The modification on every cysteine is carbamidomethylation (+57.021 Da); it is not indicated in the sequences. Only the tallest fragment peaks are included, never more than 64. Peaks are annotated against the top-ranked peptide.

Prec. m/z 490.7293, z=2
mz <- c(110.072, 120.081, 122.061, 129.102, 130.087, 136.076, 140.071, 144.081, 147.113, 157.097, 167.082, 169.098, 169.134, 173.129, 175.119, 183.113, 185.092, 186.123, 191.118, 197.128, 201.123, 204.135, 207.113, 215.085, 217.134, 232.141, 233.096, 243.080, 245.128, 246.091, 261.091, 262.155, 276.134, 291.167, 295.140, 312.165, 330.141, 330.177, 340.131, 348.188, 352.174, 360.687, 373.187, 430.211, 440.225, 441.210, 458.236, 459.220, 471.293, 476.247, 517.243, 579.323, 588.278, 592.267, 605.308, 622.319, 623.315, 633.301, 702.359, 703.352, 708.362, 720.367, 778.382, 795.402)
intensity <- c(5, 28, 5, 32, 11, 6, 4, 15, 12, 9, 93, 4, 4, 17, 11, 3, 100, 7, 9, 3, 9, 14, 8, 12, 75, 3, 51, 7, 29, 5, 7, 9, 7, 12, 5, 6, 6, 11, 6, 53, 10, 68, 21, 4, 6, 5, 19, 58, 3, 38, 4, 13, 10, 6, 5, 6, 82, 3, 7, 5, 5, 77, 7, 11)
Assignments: y1 +K 147.113; y2 +G 204.135; y3 +S 291.167; y4 +G 348.188; y5 +Q 476.247; y6 +F 623.315; y6²⁺ 312.165; y7 +P 720.367; y7²⁺ 360.687; b2 +EM 261.091; y1-H2O 129.102; y1-NH3 130.087; y2-H2O 186.123; y4-H2O 330.177; y5-H2O 458.236; y5-NH3 459.220; y6-H2O 605.308; y7-H2O 702.359; y7-NH3²⁺ 352.174; b2-H2O 243.080; b3-H2O 340.131; a2 233.096; int. PF-CO 217.134; int. PF 245.128; int. FQ 276.134; int. QGSG 330.141; int. PFQ 373.187; int. PFQG 430.211; int. PFQGS 517.243; immonium F 120.081
Sequence: EMPFQGSGK (99%)
Formula: C42H65N11O14S
Theoretical neutral mass: 979.4433 Da
Precursor error: +0.7 ppm
Matched intensity: 65%
Protein match: Interleukin-4 receptor subunit alpha (IL4R, P24394)
Location: 330-338

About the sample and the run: The sample was obtained from Homo sapiens. The peptides come from proteins digested with trypsin. MS/MS fragmentation: HCD.